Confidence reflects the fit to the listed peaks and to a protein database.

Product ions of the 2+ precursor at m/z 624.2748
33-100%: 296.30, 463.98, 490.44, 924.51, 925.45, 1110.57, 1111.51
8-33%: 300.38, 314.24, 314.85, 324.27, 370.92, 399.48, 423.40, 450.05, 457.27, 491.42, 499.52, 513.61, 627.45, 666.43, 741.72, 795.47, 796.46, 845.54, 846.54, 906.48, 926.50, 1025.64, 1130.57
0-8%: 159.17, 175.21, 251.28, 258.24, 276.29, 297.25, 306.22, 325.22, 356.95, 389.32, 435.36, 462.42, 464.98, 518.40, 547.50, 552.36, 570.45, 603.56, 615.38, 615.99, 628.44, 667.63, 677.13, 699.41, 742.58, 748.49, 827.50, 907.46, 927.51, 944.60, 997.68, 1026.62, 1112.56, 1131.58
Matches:
#1 HWEENETFR, very strong
Theoretical neutral mass: 1246.5367 Da | Bond coverage: 8 of 8 | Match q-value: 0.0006 | Order not fixed by the main ion series: none
Matched peaks:
| m/z | ion |
|---|---|
| 159.17 | Imm-W |
| 175.21 | y1 |
| 296.30 | a2 |
| 306.22 | b2-H2O |
| 324.27 | b2 |
| 423.40 | y3 |
| 435.36 | b3-H2O |
| 463.98 | b7(2+) |
| 552.36 | y4 |
| 615.38 | parent-H2O(2+) |
| 666.43 | y5 |
| 795.47 | y6 |
| 796.46 | y6 isotope |
| 906.48 | y7-H2O |
| 924.51 | y7 |
| 925.45 | y7 isotope |
| 926.50 | b7 |
| 927.51 | b7 isotope |
| 1110.57 | y8 |
| 1111.51 | y8 isotope |

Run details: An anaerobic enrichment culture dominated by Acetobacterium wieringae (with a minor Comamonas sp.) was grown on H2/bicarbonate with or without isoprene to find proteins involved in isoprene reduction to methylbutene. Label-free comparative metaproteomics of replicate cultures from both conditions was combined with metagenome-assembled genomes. Sample conditions: organism: enrichment culture (Acetobacterium wieringae and Comamonas sp.); material: cells; medium: H2/bicarbonate minimal medium; treatment: no isoprene; time: 10 days. Proteolysis: trypsin. Spectra from Orbitrap Fusion Lumos, fragmentation method HCD. Fragments were measured at unit resolution, so match them within 0.5 m/z.